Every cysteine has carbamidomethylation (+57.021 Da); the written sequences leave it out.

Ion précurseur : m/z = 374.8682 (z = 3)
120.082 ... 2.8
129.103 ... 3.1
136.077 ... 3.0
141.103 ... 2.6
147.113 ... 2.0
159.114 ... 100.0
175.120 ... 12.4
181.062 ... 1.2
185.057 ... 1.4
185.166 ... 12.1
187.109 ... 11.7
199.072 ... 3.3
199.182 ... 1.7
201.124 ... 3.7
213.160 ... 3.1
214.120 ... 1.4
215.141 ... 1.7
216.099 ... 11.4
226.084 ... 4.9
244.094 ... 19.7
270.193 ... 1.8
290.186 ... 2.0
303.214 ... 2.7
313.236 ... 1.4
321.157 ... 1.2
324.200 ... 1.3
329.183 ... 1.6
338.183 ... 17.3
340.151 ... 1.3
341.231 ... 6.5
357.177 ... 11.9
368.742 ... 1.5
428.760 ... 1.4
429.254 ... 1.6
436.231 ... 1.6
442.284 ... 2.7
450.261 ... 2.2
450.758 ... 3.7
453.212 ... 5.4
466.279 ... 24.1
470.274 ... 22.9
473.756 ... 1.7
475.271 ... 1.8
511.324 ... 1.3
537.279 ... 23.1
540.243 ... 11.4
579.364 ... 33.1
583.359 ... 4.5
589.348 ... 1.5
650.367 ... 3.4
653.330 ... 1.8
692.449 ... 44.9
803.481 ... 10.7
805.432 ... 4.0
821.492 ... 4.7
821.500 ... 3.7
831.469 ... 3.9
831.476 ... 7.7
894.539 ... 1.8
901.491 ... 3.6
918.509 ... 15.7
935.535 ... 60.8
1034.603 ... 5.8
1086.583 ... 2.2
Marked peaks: y1 +R = 175.12 | y2 +Y = 338.18 | y3 +D = 453.21 | y4 +S = 540.24 | y5 +L = 653.33 | b2 +RL = 270.19 | b3 +A = 341.23 | b4 +E = 470.27 | b5 +L = 583.36 | y2-17 = 321.16 | a3 = 313.24 | Imm-Y = 136.08
Rank 1: RLAELSDYR
Estimated probability: 99%
Explained intensity: 16%
Protein match: RNA-binding protein 14 (RBM14, Q96PK6)
Position in protein: 607-615
Taxon: Homo sapiens
Measured neutral mass: 1121.583 Da

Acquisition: The sample was obtained from Homo sapiens. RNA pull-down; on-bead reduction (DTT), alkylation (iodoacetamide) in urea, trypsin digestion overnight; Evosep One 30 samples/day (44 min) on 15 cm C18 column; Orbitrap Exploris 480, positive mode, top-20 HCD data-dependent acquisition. The protease used was trypsin. Spectrometer: Orbitrap Exploris 480. Note that fragments of known charge are reported as if singly charged.